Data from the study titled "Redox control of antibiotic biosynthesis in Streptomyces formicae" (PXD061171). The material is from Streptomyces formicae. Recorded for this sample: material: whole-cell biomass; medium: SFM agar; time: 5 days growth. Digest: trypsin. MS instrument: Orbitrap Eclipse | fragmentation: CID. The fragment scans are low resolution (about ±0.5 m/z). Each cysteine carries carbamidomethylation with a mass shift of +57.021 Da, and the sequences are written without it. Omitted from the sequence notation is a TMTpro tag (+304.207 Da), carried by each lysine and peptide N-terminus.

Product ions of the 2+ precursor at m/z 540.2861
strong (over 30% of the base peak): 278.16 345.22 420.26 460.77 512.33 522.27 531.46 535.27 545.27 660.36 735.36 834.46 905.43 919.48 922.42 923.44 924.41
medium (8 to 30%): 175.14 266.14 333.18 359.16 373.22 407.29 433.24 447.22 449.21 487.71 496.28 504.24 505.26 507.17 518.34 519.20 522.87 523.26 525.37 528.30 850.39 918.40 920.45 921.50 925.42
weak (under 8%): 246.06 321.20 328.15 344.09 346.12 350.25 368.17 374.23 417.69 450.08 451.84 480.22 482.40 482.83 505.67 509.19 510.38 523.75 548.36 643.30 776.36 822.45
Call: DDAEVAR
Estimated probability: 99%
Competing matches: nothing close
Error: -0.3 ppm; Matched intensity: 37%; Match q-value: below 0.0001; Measured neutral mass: 1078.558 Da
Assignments:
ion	m/z
y(1)	175.14
y(2)	246.06
y(3)-17	328.15
y(3)	345.22
b(1)	420.26
a(2)	507.17
y(5)-17	528.30
precursor-18^2	531.46
b(2)	535.27
y(5)	545.27
y(6)-17	643.30
y(6)	660.36
b(4)	735.36
b(5)	834.46
b(6)	905.43